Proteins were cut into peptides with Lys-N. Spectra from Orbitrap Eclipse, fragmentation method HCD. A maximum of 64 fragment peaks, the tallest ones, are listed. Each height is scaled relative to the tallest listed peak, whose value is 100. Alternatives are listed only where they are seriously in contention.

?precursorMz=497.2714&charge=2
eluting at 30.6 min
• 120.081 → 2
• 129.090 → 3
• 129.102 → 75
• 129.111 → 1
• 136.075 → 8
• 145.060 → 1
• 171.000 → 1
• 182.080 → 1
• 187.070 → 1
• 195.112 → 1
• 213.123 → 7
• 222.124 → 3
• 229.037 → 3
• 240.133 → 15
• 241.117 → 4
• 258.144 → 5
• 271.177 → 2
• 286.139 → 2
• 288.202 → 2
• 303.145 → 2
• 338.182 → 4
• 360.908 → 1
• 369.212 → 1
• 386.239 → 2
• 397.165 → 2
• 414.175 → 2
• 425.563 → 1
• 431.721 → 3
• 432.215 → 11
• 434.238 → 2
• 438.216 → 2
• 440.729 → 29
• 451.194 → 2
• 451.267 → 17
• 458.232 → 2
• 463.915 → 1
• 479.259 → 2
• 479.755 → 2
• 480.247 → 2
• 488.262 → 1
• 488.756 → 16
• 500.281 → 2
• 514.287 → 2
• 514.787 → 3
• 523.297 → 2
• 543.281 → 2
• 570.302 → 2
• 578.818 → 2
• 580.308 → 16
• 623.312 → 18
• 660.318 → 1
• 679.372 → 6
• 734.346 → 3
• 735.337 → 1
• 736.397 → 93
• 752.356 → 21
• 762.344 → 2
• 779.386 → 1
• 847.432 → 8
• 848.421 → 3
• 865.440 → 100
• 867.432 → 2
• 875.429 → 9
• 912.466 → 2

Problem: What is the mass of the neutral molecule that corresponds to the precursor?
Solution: Result 992.528 Da; calc: (m/z − 1.00728) × 2.

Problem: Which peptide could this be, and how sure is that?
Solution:
1. KEGVEYRI (99%)

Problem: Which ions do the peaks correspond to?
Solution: y(7) (865.44) | y(6) (736.40) | y(3) (451.27) | parent-NH3^2+ (488.76) | y(4) (580.31) | b(2)-H2O (240.13) | imm. Y (136.08) | y(7)-H2O (847.43) | y(5) (679.37) | b(2) (258.14) | b(2)-NH3 (241.12) | b(7)^2+ (431.72) | y(2) (288.20) | internal EGV (286.14) | y(3)-NH3 (434.24) | b(5) (543.28) | y(2)-NH3 (271.18) | parent-H2O^2+ (488.26) | internal EG (187.07)

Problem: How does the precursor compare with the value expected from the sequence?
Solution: Using the theoretical m/z of 497.2718, one obtains an error of -0.9 ppm.

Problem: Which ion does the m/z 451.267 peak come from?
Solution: What appears at m/z 451.267 is y(3), namely the last 3 residues (YRI), charge 1+.